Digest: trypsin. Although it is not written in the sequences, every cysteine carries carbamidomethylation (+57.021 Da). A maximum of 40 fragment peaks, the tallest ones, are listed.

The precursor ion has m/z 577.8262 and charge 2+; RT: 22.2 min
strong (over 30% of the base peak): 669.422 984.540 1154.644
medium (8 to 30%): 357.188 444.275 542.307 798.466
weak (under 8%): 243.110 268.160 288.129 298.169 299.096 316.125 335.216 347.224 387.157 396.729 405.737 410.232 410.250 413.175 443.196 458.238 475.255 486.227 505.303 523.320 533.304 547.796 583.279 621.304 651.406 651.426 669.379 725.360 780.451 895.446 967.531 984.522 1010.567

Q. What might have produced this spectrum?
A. AVWEPKPSLK
Certainty: 99%

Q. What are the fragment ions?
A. 288.129 is int. WE-CO, 316.125 is int. WE, 335.216 is y6++, 347.224 is y3, 357.188 is b3, 410.232 is int. PKPS, 413.175 is int. WEP, 444.275 is y4, 458.238 is a4, 486.227 is b4, 523.320 is int. PKPSL, 533.304 is y9-H2O++, 542.307 is y9++, 583.279 is b5, 651.406 is y6-H2O, 669.422 is y6, 780.451 is y7-H2O, 798.466 is y7, 895.446 is b8, 984.540 is y8, 1154.644 is precursor

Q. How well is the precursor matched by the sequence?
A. The error is -10.1 ppm, given a calculated m/z of 577.8320.

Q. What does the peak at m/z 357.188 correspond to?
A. The annotation at m/z 357.188 is b3, which stands for the first 3 residues (AVW), charge 1+.